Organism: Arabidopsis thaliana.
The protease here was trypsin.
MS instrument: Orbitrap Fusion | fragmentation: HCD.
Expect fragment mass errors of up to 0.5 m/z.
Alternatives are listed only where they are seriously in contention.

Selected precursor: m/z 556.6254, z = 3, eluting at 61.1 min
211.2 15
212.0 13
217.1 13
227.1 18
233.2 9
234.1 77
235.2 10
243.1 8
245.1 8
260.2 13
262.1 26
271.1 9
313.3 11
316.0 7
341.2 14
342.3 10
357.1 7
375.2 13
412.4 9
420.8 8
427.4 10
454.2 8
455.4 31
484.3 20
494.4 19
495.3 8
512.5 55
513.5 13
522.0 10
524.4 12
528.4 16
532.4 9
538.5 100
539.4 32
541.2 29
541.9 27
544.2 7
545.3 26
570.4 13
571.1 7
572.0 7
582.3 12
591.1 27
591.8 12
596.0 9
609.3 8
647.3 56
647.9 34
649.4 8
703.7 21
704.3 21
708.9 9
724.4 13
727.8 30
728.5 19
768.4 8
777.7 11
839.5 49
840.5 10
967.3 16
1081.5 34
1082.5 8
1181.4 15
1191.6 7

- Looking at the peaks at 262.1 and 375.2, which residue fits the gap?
  Observed 113.1, residue mass 113.1, matched to leucine or isoleucine (L/I).

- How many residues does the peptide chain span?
  Peptide length = 14 residues.

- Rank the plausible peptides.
  NFLLVNKDDDFSLK
P(correct): 0.99
Not ruled out: none

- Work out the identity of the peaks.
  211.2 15 ?
212.0 13 ?
217.1 13 ?
227.1 18 ?
233.2 9 ?
234.1 77 a2
235.2 10 ?
243.1 8 y2-17
245.1 8 ?
260.2 13 y2
262.1 26 b2
271.1 9 ?
313.3 11 ?
316.0 7 ?
341.2 14 ?
342.3 10 ?
357.1 7 b3-18
375.2 13 b3
412.4 9 ?
420.8 8 ?
427.4 10 ?
454.2 8 ?
455.4 31 ?
484.3 20 y8^2+
494.4 19 y4
495.3 8 y4 13C
512.5 55 ?
513.5 13 ?
522.0 10 ?
524.4 12 ?
528.4 16 ?
532.4 9 ?
538.5 100 ?
539.4 32 ?
541.2 29 y9^2+
541.9 27 ?
544.2 7 ?
545.3 26 ?
570.4 13 b5-17
571.1 7 ?
572.0 7 ?
582.3 12 ?
591.1 27 y10^2+
591.8 12 ?
596.0 9 ?
609.3 8 y5
647.3 56 y11^2+
647.9 34 ?
649.4 8 ?
703.7 21 ?
704.3 21 y12^2+
708.9 9 ?
724.4 13 y6
727.8 30 ?
728.5 19 ?
768.4 8 ?
777.7 11 y13^2+
839.5 49 y7
840.5 10 y7 13C
967.3 16 y8
1081.5 34 y9
1082.5 8 y9 13C
1181.4 15 ?
1191.6 7 ?

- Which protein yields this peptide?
  Calcium-dependent protein kinase 5 (CPK5, Q38871), residues 226 to 239 (not unique: other genes encoding it, 8).

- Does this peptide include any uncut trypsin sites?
  1, C-terminal to K7.